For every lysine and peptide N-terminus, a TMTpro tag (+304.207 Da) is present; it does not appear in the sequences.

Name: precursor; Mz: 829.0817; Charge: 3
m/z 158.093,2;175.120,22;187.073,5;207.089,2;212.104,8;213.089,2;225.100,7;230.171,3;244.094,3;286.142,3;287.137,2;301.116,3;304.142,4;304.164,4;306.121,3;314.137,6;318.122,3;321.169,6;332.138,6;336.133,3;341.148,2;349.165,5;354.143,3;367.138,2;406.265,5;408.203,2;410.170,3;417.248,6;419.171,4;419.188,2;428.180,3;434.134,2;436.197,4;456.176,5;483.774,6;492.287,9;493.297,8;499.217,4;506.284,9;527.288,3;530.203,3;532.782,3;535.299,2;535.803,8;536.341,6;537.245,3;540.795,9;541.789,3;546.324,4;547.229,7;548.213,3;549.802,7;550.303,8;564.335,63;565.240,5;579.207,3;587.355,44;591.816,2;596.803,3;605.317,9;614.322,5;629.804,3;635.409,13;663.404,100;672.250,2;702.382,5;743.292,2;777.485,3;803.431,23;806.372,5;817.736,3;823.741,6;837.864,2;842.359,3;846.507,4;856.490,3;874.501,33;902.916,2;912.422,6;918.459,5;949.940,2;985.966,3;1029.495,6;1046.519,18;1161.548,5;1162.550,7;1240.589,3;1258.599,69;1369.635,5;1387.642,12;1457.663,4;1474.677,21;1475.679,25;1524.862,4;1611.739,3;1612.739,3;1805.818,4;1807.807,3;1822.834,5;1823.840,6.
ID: TSAVPNHSEPDQDTDAVLER (almost certain)
Formula: C97[13C]7H166N28[15N]2O40; Monoisotopic mass: 2484.2053 Da; Intensity explained: 82%; Bonds covered: 17 of 19; Neutral mass: 2484.223 Da; Residues the ladder does not order: P5-N6, A16-V17
What each peak is: 158.093: y1-NH3 | 175.120: y1 | 187.073: internal DA | 207.089: internal HS-H2O | 212.104: internal PN | 213.089: internal PD | 225.100: internal HS | 244.094: internal DQ | 286.142: internal DAV | 287.137: y2-NH3 | 304.164: y2 | 314.137: internal SEP | 336.133: internal HSE-H2O | 341.148: internal PDQ | 349.165: internal PNH | 354.143: internal HSE | 406.265: b1 | 417.248: y3 | 436.197: internal PNHS | 456.176: internal PDQD | 493.297: b2 | 506.284: b7++ | 536.341: a3 | 540.795: b8-H2O++ | 546.324: b3-H2O | 549.802: b8++ | 550.303: b8++ isotope | 564.335: b3 | 565.240: internal PNHSE | 587.355: y5 | 605.317: b9-H2O++ | 614.322: b9++ | 629.804: y11++ | 635.409: a4 | 663.404: b4 | 672.250: internal PDQDTD | 702.382: y6 | 803.431: y7 | 806.372: y14++ | 846.507: a6 | 856.490: b6-H2O | 874.501: b6 | 902.916: y16-H2O++ | 918.459: y8 | 949.940: b15++ | 1029.495: y9-NH3 | 1046.519: y9 | 1161.548: y10 | 1162.550: y10 isotope | 1240.589: y11-H2O | 1258.599: y11 | 1369.635: y12-H2O | 1387.642: y12 | 1474.677: y13 | 1475.679: y13 isotope | 1611.739: y14 | 1612.739: y14 isotope | 1805.818: y16-NH3 | 1822.834: y16 | 1823.840: y16 isotope

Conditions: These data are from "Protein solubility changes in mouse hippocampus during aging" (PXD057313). The specimen is from Mus musculus. Sample details: run type: fraction series; material: hippocampus; fraction: 15. The digest was prepared with trypsin. Instrument: Orbitrap Exploris 480, HCD.